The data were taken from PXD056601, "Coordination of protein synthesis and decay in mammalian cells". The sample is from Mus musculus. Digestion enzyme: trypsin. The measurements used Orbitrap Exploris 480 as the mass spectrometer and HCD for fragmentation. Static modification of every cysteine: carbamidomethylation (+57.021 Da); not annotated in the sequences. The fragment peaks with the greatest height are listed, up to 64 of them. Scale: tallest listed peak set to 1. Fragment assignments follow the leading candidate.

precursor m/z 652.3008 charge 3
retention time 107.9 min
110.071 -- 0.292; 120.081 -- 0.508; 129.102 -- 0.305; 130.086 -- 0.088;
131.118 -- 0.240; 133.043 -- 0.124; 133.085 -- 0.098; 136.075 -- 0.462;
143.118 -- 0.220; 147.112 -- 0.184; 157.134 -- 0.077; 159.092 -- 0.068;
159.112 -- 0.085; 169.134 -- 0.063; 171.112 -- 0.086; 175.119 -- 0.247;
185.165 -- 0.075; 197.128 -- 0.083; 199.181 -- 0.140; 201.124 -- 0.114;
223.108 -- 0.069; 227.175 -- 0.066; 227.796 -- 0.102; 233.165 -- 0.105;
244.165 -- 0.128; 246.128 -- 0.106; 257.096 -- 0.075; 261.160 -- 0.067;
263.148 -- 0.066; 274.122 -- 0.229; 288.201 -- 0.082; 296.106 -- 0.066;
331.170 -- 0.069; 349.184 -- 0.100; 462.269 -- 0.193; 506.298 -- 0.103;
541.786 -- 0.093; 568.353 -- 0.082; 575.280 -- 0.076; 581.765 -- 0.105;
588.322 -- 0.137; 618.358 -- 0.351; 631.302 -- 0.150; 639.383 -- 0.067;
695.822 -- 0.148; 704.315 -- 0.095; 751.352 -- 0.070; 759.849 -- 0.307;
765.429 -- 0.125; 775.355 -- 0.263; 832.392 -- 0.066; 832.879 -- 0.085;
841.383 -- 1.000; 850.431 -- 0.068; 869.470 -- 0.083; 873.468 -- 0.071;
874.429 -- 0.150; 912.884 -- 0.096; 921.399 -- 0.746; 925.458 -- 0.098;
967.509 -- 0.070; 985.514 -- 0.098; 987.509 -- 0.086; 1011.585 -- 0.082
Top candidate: not identified
Precursor neutral mass: 1953.881 Da